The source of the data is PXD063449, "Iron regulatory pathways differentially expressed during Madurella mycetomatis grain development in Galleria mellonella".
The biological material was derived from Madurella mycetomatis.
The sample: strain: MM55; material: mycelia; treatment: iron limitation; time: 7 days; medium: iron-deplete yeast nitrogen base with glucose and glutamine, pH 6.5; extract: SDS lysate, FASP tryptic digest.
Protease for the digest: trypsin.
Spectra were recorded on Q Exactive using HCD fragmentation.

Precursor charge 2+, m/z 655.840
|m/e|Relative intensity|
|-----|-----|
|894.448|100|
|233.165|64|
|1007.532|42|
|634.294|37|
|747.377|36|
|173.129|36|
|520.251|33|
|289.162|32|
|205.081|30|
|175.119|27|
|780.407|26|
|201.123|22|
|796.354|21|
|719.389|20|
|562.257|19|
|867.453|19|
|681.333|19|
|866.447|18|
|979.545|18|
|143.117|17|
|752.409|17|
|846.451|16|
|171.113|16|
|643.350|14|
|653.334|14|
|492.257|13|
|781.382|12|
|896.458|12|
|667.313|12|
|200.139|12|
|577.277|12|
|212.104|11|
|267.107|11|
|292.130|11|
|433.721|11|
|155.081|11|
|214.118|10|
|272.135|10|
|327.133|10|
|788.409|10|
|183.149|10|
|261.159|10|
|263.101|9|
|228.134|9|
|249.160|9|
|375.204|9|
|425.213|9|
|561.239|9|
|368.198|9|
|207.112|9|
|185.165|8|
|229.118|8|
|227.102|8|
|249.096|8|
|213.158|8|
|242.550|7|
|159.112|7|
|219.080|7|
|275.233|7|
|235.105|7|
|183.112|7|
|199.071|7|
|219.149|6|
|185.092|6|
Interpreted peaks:
mz,ion
205.081,y2
896.458,y8
261.159,b2
681.333,b6
780.407,b7
894.448,b8
1007.532,b9
375.204,y7-H2O 2+
233.165,a2
752.409,a7
866.447,a8
577.277,internal-PEHVN
867.453,a8 isotope
Best candidate: LFGPEHVNIVAD (confident)
Modifications: none
Formula: C60H91N15O18
Theoretical neutral mass: 1309.6667 Da
Explained intensity: 35%
Bonds covered: 7 of 11
Source protein: phosphoserine transaminase (MMYC01_208577, A0A175W2P4)
Location: 137-148
Taxon: Madurella mycetomatis
Observed mass: 1309.665 Da